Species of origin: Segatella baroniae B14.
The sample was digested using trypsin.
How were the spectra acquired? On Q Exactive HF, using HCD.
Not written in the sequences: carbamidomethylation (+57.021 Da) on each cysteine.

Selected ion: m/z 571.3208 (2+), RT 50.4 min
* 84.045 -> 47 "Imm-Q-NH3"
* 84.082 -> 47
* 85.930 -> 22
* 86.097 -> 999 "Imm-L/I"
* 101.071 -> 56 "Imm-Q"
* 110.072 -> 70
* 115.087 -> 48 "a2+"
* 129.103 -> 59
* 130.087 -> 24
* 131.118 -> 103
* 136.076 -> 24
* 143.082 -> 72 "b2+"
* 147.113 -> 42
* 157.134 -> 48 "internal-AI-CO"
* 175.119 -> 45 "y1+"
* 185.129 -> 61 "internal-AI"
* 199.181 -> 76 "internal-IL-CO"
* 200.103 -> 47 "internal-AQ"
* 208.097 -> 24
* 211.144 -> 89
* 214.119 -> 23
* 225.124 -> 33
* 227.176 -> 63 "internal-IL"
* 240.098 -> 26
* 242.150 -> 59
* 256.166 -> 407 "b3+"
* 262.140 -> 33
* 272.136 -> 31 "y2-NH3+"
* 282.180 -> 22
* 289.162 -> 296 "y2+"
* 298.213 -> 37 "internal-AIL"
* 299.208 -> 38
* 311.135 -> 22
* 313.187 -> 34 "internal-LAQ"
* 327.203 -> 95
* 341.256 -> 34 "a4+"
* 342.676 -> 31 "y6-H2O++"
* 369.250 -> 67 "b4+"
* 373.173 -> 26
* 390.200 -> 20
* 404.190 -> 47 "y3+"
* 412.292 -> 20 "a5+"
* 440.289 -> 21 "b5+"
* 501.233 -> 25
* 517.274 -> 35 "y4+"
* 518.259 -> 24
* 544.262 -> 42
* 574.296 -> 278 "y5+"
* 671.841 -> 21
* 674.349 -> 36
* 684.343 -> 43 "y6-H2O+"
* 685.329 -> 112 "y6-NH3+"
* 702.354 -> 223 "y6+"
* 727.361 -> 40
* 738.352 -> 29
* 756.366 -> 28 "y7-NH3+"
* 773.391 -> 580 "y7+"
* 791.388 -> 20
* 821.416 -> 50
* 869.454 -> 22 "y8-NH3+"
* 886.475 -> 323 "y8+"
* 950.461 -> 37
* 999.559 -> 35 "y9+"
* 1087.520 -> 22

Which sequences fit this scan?
1. AAILAQGLDNR [99%]
Probably co-isolated: LQQALAHEFGVQQDK (3+, m/z 571.30): y1+ 147.113, b2+ 242.150, y2+ 262.140, y3+ 390.200, y4+ 518.259, y6+ 674.349, y7+ 821.416, y8+ 950.461, y9+ 1087.520